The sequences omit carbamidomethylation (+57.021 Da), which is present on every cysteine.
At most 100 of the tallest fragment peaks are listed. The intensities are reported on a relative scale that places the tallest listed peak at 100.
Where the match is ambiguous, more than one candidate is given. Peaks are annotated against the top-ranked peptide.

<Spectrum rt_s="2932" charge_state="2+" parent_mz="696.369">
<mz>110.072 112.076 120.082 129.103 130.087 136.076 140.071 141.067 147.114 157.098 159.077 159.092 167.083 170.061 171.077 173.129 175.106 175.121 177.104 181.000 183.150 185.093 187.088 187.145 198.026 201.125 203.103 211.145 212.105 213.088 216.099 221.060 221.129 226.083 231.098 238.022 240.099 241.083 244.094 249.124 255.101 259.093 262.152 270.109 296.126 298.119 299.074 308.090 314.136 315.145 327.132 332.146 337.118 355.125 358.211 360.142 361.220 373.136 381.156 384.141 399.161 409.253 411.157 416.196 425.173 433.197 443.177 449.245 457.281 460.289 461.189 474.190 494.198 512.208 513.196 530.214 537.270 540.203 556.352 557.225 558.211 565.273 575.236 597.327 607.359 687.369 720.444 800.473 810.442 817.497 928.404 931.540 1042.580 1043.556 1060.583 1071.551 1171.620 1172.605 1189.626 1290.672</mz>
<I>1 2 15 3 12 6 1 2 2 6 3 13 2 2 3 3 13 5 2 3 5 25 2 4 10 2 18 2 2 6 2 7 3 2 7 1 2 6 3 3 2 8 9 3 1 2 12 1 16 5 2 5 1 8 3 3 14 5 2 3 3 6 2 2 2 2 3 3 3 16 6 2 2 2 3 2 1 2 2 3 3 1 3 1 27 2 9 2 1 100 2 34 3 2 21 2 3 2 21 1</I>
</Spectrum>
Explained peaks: y1 175.12, y2 262.15, y3 361.22, y4 460.29, y5 607.36, y6 720.44, y7 817.50, y7²⁺ 409.25, y8 931.54, y9 1060.58, y10 1189.63, y11 1290.67, b2 203.10, b3 332.15, b4 461.19, b5 575.24, y7-NH3 800.47, y9-H2O 1042.58, y9-NH3 1043.56, y10-H2O 1171.62, y10-NH3 1172.61, b2-H2O 185.09, b3-H2O 314.14, b4-H2O 443.18, b5-H2O 557.23, b5-NH3 558.21, a2 175.11, a4 433.20, internal PI-CO 183.15, internal PI 211.15, internal NP 212.11, internal TE-H2O 213.09, internal EN-CO 216.10, internal EN-H2O 226.08, internal TE 231.10, internal EE-H2O 241.08, internal EN 244.09, internal EE 259.09, internal EEN-H2O 355.13, internal PIF 358.21, internal TEE 360.14, internal EEN 373.14, internal PIFV 457.28, internal PIFVV 556.35, immonium F 120.08
Shortlist:
* TTEENPIFVVSR (almost certain, 99%)
Modified residues: none
Molecular formula: C61H98N16O21
Monoisotopic mass: 1390.7092 Da
Bonds covered: 11 of 11
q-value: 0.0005
Source protein: Serine/threonine-protein kinase TBK1 (TBK1, Q9UHD2)
Position in protein: 373-384
Protein's organism: Homo sapiens
Observed mass: 1390.723 Da
Order taken from the database: none

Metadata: The analysed material came from Homo sapiens. The proteins were cleaved with trypsin. The spectra come from Q Exactive, and fragmentation was by HCD.